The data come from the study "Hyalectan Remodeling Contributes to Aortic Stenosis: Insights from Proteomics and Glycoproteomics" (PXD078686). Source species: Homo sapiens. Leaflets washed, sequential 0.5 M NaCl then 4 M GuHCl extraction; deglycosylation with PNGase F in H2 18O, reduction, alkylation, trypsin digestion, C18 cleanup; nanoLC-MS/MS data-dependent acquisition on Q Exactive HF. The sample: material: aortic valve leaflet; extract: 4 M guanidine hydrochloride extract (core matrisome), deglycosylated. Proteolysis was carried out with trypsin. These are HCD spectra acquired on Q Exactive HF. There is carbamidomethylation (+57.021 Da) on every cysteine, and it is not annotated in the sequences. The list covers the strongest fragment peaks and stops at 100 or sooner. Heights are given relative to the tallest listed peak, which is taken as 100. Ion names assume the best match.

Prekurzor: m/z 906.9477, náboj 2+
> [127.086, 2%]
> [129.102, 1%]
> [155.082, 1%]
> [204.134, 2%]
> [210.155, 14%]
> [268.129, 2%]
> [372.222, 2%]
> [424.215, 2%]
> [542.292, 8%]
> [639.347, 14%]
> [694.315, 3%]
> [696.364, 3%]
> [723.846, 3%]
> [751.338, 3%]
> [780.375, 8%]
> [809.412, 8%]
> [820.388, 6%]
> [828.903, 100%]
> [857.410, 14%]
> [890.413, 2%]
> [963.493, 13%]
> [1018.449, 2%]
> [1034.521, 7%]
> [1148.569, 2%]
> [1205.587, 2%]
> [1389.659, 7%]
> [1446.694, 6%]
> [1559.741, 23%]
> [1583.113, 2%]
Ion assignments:
m/z 963.49: b8
Assignment: YDNLSRTIM(ox)ASIQER (tentative, 60%)
Precursor neutral mass: 1811.881 Da